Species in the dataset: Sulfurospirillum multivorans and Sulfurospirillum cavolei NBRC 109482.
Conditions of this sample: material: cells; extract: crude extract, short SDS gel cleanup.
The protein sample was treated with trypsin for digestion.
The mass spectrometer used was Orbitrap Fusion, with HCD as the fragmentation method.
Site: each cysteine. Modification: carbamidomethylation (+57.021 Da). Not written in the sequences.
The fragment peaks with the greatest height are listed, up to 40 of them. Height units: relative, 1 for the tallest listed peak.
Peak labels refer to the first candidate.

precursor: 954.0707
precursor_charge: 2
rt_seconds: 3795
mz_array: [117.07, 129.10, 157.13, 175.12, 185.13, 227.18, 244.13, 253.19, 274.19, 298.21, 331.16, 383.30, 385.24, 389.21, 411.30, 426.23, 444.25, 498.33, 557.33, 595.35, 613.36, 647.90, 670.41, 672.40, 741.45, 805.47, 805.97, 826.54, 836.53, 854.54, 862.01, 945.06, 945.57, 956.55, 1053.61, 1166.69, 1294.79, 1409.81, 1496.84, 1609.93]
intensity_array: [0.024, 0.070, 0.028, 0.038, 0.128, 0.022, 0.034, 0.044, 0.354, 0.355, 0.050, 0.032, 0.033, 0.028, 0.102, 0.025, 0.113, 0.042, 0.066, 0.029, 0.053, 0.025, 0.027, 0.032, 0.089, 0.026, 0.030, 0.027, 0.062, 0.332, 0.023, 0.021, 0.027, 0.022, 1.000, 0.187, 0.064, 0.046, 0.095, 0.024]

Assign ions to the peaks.
y1 +R 175.12 | y2 +V 274.19 | y3 +D 389.21 | y6 +AVI 672.40 | y9 +ANV 956.55 | y10 +P 1053.61 | y11 +I 1166.69 | y12 +K 1294.79 | y12²⁺ 647.90 | y13 +D 1409.81 | y14 +S 1496.84 | y15 +I 1609.93 | y15²⁺ 805.47 | y16²⁺ +I 862.01 | b2 +AL 185.13 | b3 +I 298.21 | b4 +I 411.30 | b5 +S 498.33 | b6 +D 613.36 | b7 +K 741.45 | b8 +I 854.54 | b6-H2O 595.35 | b8-H2O 836.53 | a2 157.13 | a4 383.30 | a8 826.54 | p-H2O²⁺ 945.06 | p-NH3²⁺ 945.57 | int LI 227.18 | int DK 244.13 | int SDK 331.16 | int ISDK 444.25 | y15²⁺ isotope 805.97

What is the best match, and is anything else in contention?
{"ALIISDKIPANVAVIDVR": "99%"}

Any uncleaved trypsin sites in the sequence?
1 left uncut: after K7.

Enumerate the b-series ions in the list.
b2, b3, b4, b5, b6, b7 and b8.

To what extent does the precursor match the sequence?
Error +0.9 ppm vs. calculated m/z 954.0699.